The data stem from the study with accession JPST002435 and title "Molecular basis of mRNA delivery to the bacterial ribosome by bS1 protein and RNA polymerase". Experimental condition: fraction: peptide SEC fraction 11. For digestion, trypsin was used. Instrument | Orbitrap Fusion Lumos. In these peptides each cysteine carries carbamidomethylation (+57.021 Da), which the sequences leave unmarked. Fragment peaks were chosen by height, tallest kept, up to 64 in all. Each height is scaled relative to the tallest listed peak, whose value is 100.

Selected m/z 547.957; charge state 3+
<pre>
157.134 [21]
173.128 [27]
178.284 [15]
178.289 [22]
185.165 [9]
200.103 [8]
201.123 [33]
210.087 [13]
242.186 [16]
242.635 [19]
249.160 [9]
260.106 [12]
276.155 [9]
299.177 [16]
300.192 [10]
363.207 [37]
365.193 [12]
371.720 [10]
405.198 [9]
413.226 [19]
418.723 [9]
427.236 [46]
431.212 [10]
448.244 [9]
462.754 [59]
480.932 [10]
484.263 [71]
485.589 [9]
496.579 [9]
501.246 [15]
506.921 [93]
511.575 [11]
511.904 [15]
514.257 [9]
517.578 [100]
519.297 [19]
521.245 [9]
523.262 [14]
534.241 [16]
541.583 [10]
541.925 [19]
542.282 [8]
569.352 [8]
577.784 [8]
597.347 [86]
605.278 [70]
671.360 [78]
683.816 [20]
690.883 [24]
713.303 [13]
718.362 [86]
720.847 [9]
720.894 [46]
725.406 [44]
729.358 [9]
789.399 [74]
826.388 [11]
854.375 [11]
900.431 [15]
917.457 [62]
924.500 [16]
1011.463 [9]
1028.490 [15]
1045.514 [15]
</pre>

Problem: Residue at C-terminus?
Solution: Lysine (K)

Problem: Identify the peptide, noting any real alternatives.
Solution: RQQALQQALAEEEK
Certainty: 99%

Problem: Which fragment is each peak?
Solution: {"200.103": "int(QA)", "242.635": "b4++", "276.155": "y2", "299.177": "b5++", "363.207": "b6++", "405.198": "y3", "413.226": "b3", "418.723": "b7-NH3++", "427.236": "b7++", "462.754": "b8++", "484.263": "b4", "514.257": "y9-H2O++", "519.297": "b9++", "523.262": "y9++", "534.241": "y4", "542.282": "prec-NH3+++", "569.352": "a5", "597.347": "b5", "605.278": "y5", "718.362": "y6", "725.406": "b6", "789.399": "y7", "900.431": "y8-NH3", "917.457": "y8", "924.500": "b8", "1028.490": "y9-NH3", "1045.514": "y9"}

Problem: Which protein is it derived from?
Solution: Nuclease SbcCD subunit C (sbcC, P13458), residues 262 to 275.

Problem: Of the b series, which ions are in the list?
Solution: b3, b4, b5, b6, b7, b8 and b9.

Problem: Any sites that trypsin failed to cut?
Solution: Missed cleavage count: 1; located after R1.

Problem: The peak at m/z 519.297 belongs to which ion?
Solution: At m/z 519.297: b9++, corresponding to the first 9 residues (RQQALQQAL), charge 2+.